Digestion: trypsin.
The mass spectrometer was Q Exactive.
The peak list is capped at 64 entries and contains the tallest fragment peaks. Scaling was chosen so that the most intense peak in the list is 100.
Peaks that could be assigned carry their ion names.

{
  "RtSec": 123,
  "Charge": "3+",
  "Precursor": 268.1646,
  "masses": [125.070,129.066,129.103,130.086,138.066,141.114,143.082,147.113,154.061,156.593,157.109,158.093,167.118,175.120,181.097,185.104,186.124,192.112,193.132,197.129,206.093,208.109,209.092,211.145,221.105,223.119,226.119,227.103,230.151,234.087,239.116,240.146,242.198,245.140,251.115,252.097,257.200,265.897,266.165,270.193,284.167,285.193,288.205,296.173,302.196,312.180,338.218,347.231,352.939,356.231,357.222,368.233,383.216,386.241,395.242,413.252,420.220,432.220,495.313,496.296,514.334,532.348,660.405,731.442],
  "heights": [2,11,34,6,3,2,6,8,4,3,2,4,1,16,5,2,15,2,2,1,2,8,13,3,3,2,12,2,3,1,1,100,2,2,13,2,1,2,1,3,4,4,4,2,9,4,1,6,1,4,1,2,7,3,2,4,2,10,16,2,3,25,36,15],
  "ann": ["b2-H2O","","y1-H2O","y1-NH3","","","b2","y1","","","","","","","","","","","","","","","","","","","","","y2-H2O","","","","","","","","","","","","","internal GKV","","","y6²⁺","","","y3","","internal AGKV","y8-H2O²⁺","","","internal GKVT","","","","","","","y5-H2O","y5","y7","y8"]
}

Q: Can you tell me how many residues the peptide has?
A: Number of residues: 9.

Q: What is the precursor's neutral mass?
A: A neutral mass of 801.472 Da follows from (m/z − 1.00728) × 3.

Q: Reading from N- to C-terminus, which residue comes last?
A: K = lysine.

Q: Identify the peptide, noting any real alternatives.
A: AAGAGKVTK 0.99

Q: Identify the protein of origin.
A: Elongation factor 1-alpha (A0A0D9SBS7, Chlorocebus sabaeus), residues 445 to 453; it is shared, with other genes numbering 1.